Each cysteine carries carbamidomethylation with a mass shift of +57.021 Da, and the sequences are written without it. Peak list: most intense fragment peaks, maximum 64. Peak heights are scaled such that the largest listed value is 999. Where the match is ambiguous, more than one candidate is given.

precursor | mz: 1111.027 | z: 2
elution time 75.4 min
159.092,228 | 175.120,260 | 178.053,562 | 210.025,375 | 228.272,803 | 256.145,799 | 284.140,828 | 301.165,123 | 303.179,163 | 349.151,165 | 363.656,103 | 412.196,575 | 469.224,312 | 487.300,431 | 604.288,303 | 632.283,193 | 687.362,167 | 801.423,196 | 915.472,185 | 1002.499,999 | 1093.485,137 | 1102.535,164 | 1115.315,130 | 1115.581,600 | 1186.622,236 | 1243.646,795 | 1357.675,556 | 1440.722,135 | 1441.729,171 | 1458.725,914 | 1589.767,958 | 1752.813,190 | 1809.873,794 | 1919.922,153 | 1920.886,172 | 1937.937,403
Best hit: PWQGYMTNGAISNNAEAIQR
Estimated probability: 99%
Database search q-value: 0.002; Neutral mass: 2220.039 Da
Fragment annotation:
159.092,228 immonium W | 175.120,260 y1 | 178.053,562 unassigned | 210.025,375 unassigned | 228.272,803 unassigned | 256.145,799 a2 | 284.140,828 b2 | 301.165,123 unassigned | 303.179,163 y2 | 349.151,165 int QGY | 363.656,103 unassigned | 412.196,575 b3 | 469.224,312 b4 | 487.300,431 y4 | 604.288,303 a5 | 632.283,193 b5 | 687.362,167 unassigned | 801.423,196 y7 | 915.472,185 y8 | 1002.499,999 y9 | 1093.485,137 unassigned | 1102.535,164 precursor-NH3 2+ | 1115.315,130 unassigned | 1115.581,600 y10 | 1186.622,236 y11 | 1243.646,795 y12 | 1357.675,556 y13 | 1440.722,135 y14-H2O | 1441.729,171 y14-NH3 | 1458.725,914 y14 | 1589.767,958 y15 | 1752.813,190 y16 | 1809.873,794 y17 | 1919.922,153 y18-H2O | 1920.886,172 y18-NH3 | 1937.937,403 y18

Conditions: Species sampled: Temnothorax nylanderi. Protease used: trypsin. Data were collected with HCD fragmentation on Q Exactive HF.